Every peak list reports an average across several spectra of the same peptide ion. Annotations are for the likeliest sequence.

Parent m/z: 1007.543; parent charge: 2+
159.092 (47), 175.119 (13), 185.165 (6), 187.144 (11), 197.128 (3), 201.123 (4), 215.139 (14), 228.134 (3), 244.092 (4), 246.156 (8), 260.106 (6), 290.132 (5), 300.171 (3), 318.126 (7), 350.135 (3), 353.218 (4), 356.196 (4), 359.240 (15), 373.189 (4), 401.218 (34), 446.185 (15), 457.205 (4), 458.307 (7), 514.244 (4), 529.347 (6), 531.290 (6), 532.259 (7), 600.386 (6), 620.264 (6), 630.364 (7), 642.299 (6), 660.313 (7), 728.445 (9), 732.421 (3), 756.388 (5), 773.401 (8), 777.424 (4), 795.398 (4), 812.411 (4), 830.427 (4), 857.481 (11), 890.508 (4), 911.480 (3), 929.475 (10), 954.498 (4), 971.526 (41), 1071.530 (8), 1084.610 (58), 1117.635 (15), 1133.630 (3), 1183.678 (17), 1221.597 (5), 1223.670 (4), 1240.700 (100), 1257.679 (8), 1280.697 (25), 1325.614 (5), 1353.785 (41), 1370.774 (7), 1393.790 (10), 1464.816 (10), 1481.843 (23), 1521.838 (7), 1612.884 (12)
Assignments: 159.092 imm W, 175.119 y1, 187.144 a2, 197.128 b2-H2O, 215.139 b2, 228.134 int(IN), 244.092 int(NE), 246.156 y2, 290.132 int(WM-CO), 300.171 int(LW), 318.126 int(WM), 359.240 y3, 401.218 b3, 458.307 y4, 514.244 b4-H2O, 529.347 y5, 532.259 b4, 600.386 y6, 728.445 y7, 857.481 y8, 954.498 y9-NH3, 971.526 y9, 1084.610 y10, 1183.678 y11, 1223.670 y12-NH3, 1240.700 y12, 1353.785 y13, 1464.816 y14-H2O
Assignment: TLWMQ[Deamidated]LGVINEQAAVLAR (secure)
PTMs: deamidation on Q5; Chemical formula: C90H148N24O26S; Protein match: Uncharacterized protein YccU (yccU, P75874); Residues: 97-114; Species: Escherichia coli; Order not shown by the fragments: T1-L2

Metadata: Source species: Escherichia coli. The fragments were produced by HCD.